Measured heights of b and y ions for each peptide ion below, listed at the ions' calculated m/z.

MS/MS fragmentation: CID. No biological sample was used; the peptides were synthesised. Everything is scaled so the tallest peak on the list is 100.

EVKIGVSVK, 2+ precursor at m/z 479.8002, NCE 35
<pre>
#1 147.11, 9 [y(1)+]
#2 229.12, 7 [b(2)+]
#3 246.18, 3 [y(2)+]
#4 333.21, 18 [y(3)+]
#5 357.21, 5 [b(3)+]
#6 365.74, 46 [y(7)++]
#7 406.75, 1 [b(8)++]
#8 415.28, 100 [y(8)++]
#9 432.28, 4 [y(4)+]
#10 470.30, 14 [b(4)+]
#11 489.30, 58 [y(5)+]
#12 527.32, 1 [b(5)+]
#13 602.39, 53 [y(6)+]
#14 626.39, 3 [b(6)+]
#15 713.42, 3 [b(7)+]
#16 730.48, 29 [y(7)+]
#17 812.49, 6 [b(8)+]
#18 829.55, 2 [y(8)+]
</pre>

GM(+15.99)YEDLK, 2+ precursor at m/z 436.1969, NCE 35
<pre>
#1 147.11, 4 [y(1)+]
#2 205.06, 25 [b(2)+]
#3 252.64, 1 [y(4)++]
#4 260.20, 38 [y(2)+]
#5 334.17, 1 [y(5)++]
#6 368.13, 8 [b(3)+]
#7 375.22, 7 [y(3)+]
#8 497.17, 3 [b(4)+]
#9 504.27, 15 [y(4)+]
#10 612.20, 28 [b(5)+]
#11 667.33, 100 [y(5)+]
#12 725.28, 8 [b(6)+]
#13 814.37, 1 [y(6)+]
</pre>

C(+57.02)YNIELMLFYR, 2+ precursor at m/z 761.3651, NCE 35
<pre>
#1 324.10, 19 [b(2)+]
#2 338.18, 19 [y(2)+]
#3 365.19, 1 [y(5)++]
#4 438.14, 30 [b(3)+]
#5 485.25, 57 [y(3)+]
#6 486.25, 8 [y(7)++]
#7 542.80, 1 [y(8)++]
#8 551.23, 33 [b(4)+]
#9 598.33, 47 [y(4)+]
#10 680.27, 19 [b(5)+]
#11 681.35, 8 [y(10)++]
#12 729.38, 56 [y(5)+]
#13 793.35, 14 [b(6)+]
#14 842.46, 44 [y(6)+]
#15 924.40, 26 [b(7)+]
#16 971.50, 100 [y(7)+]
#17 1037.48, 28 [b(8)+]
#18 1084.59, 28 [y(8)+]
#19 1184.55, 15 [b(9)+]
#20 1198.63, 45 [y(9)+]
#21 1347.61, 8 [b(10)+]
#22 1361.69, 1 [y(10)+]
</pre>

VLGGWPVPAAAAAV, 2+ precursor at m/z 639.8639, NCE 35
<pre>
#1 189.12, 6 [y(2)+]
#2 213.16, 2 [b(2)+]
#3 260.16, 6 [y(3)+]
#4 270.18, 1 [b(3)+]
#5 327.20, 2 [b(4)+]
#6 331.20, 5 [y(4)+]
#7 402.23, 5 [y(5)+]
#8 473.27, 2 [y(6)+]
#9 513.28, 53 [b(5)+]
#10 570.32, 100 [y(7)+]
#11 610.33, 10 [b(6)+]
#12 669.39, 3 [y(8)+]
#13 709.40, 97 [b(7)+]
#14 766.45, 46 [y(9)+]
#15 806.46, 1 [b(8)+]
#16 877.49, 11 [b(9)+]
#17 948.53, 16 [b(10)+]
#18 952.53, 2 [y(10)+]
#19 1009.55, 1 [y(11)+]
#20 1019.57, 34 [b(11)+]
#21 1066.57, 1 [y(12)+]
#22 1090.60, 71 [b(12)+]
#23 1161.64, 25 [b(13)+]
#24 1179.65, 1 [y(13)+]
</pre>

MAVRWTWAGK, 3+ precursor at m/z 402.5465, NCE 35
<pre>
#1 138.09, 1 [y(3)++]
#2 147.11, 1 [y(1)+]
#3 203.08, 7 [b(2)+]
#4 204.13, 1 [y(2)+]
#5 229.63, 1 [b(4)++]
#6 231.13, 1 [y(4)++]
#7 275.17, 3 [y(3)+]
#8 281.65, 1 [y(5)++]
#9 302.15, 1 [b(3)+]
#10 322.67, 1 [b(5)++]
#11 373.19, 3 [b(6)++]
#12 374.69, 1 [y(6)++]
#13 452.74, 5 [y(7)++]
#14 458.25, 1 [b(4)+]
#15 461.25, 6 [y(4)+]
#16 466.23, 1 [b(7)++]
#17 501.75, 1 [b(8)++]
#18 502.28, 100 [y(8)++]
#19 562.30, 1 [y(5)+]
#20 644.33, 1 [b(5)+]
#21 745.38, 1 [b(6)+]
#22 748.38, 1 [y(6)+]
#23 904.48, 1 [y(7)+]
#24 931.46, 1 [b(7)+]
#25 1002.50, 1 [b(8)+]
</pre>